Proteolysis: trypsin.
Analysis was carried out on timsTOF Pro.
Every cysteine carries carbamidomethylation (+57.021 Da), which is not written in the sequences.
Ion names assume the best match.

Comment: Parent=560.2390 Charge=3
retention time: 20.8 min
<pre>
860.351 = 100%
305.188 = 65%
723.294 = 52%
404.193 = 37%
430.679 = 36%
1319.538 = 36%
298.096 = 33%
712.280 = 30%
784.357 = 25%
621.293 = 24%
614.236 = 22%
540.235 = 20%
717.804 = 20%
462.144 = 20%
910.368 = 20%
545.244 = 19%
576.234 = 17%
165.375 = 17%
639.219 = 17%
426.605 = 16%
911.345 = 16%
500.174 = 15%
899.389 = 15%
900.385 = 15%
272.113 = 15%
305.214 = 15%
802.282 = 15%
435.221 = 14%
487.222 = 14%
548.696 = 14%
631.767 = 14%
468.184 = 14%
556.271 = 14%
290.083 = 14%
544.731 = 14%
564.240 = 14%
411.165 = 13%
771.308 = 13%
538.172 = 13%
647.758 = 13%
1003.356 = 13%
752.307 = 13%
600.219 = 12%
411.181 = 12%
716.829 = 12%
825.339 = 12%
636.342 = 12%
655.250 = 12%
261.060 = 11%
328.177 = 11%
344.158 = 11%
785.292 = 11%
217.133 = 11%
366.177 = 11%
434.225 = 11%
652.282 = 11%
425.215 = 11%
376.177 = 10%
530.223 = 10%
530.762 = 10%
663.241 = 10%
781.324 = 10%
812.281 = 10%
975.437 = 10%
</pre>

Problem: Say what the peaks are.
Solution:
- 217.133: a2
- 305.188: y3
- 366.177: internal-DIH
- 411.181: internal-IHC
- 430.679: y7 2+
- 434.225: y4
- 487.222: y8 2+
- 544.731: y9 2+
- 614.236: b11-H2O 2+
- 631.767: y11 2+
- 717.804: y13 2+
- 723.294: y6
- 860.351: y7
- 1319.538: y12

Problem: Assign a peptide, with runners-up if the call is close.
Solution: MIDGSSDIHCEETGK, probability 99%

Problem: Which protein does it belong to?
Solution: Complement factor H like 1 (A0A8C1LWA6, Cyprinus carpio), residues 638 to 652; the same sequence is also encoded elsewhere (other genes: 8).

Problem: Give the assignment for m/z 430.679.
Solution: m/z 430.679: y7 2+, the last 7 residues (HCEETGK), charge 2+.

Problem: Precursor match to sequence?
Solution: That is an error of -1.3 ppm, since the calculated m/z is 560.2398.

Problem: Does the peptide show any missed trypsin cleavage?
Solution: None present.